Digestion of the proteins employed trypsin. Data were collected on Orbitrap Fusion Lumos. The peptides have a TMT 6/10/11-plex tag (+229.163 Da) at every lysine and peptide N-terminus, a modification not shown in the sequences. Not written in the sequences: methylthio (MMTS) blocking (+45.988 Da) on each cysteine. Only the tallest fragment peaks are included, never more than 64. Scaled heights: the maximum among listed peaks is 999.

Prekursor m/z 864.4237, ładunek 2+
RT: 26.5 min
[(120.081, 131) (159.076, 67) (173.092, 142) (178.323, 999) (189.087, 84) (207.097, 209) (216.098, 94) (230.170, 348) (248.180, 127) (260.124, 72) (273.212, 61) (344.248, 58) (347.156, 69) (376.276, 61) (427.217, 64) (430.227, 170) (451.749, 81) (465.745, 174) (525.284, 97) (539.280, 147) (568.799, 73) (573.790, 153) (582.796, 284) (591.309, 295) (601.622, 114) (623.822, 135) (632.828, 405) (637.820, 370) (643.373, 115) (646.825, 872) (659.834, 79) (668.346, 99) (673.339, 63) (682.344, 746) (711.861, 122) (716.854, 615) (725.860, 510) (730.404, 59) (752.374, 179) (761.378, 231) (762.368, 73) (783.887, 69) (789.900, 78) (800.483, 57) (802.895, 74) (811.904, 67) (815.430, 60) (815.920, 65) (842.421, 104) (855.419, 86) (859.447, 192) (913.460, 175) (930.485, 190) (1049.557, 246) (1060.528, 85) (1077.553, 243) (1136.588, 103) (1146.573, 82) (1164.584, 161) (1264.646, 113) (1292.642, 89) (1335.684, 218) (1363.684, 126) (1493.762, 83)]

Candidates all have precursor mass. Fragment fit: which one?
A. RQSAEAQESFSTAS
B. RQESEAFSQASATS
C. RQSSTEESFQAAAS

Chosen: B (RQESEAFSQASATS). Count the b and y ions that match: 4 for A, 16 for B and 1 for C.

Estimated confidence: almost certain, 99%
Matched peaks:
m/z 646.825: b9^2+
m/z 682.344: b10^2+
m/z 716.854: b11-18^2+
m/z 725.860: b11^2+
m/z 637.820: b9-18^2+
m/z 230.170: cleaved tag
m/z 582.796: b8^2+
m/z 1049.557: a7
m/z 1077.553: b7
m/z 761.378: b12^2+
m/z 1335.684: a10
m/z 207.097: y2
m/z 859.447: b5
m/z 930.485: b6
m/z 752.374: b12-18^2+
m/z 913.460: b6-17
m/z 1164.584: b8
m/z 573.790: b8-18^2+
m/z 539.280: b7^2+
m/z 173.092: int. AT
m/z 120.081: immonium F
m/z 1363.684: b10
m/z 643.373: b3
m/z 1264.646: a9
m/z 842.421: b5-17
m/z 1136.588: a8
m/z 216.098: int. SQ
m/z 1292.642: b9
m/z 855.419: precursor-18^2+
m/z 1060.528: b7-17
m/z 189.087: y2-18
m/z 1146.573: b8-18
m/z 802.895: b13-18^2+
m/z 260.124: y3-18
m/z 347.156: y4-18
m/z 811.904: b13^2+
m/z 159.076: int. AS
m/z 673.339: b10-18^2+
m/z 730.404: b4